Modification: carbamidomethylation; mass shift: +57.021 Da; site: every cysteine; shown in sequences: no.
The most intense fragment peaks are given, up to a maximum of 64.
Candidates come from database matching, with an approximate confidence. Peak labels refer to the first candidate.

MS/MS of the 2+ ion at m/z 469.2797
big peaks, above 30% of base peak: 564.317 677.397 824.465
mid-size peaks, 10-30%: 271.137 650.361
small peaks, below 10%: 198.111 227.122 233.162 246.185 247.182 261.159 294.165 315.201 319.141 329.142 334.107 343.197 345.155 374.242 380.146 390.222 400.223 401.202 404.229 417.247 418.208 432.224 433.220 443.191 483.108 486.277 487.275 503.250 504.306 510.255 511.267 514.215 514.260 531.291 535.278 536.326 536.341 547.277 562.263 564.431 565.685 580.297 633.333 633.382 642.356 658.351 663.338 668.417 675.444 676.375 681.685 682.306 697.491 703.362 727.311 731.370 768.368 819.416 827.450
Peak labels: y2 +VK at 246.19, y4 +GN at 417.25, y5 +F at 564.32, y6 +L at 677.40, y7 +F at 824.47, b2 +LF at 261.16, b3 +L at 374.24, y3-NH3 at 343.20, y4-NH3 at 400.22, y5-NH3 at 547.28, y7-NH3++ at 404.23, a2 at 233.16, internal FGN at 319.14, internal FGNV at 418.21, internal LFGN at 432.22
Candidates, best first:
  LFLFGNVK [99%]
Monoisotopic mass: 936.5433 Da | Intensity explained: 57% | Source protein: Membrane associated serine protease, rhomboid family (SAMN05444388_103192, A0A1M5KS54) | Position in protein: 154-161 | Taxon: Flavobacterium johnsoniae | Order taken from the database: G5-N6, V7-K8

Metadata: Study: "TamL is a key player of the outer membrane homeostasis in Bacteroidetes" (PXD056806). This one is from Flavobacterium johnsoniae. Digestion protease: trypsin. Which instrument? timsTOF Pro.